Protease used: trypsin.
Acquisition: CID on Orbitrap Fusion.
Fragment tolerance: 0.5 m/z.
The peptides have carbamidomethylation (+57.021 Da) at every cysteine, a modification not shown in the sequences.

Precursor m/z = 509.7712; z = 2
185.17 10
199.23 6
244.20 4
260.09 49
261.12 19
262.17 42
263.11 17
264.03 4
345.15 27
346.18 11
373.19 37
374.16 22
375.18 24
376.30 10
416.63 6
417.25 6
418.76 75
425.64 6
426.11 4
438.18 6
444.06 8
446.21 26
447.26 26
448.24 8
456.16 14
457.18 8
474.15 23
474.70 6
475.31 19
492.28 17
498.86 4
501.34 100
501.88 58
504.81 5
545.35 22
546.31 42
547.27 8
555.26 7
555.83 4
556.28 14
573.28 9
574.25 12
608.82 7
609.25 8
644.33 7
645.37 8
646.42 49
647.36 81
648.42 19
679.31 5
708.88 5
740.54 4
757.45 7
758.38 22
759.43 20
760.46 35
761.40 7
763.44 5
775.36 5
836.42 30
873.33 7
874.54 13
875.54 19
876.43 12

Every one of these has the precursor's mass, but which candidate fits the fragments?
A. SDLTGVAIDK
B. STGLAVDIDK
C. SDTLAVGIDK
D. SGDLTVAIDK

D = SGDLTVAIDK. For the b and y ions, the match counts are 9 for A, 4 for B, 5 for C and 14 for D.

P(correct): 99%
Ions assigned: 262.17 [y2], 375.18 [y3], 446.21 [y4], 545.35 [y5], 646.42 [y6], 759.43 [y7], 874.54 [y8], 260.09 [b3], 373.19 [b4], 474.15 [b5], 573.28 [b6], 644.33 [b7], 757.45 [b8], 244.20 [y2-H2O], 456.16 [b5-H2O], 555.26 [b6-H2O], 345.15 [a4]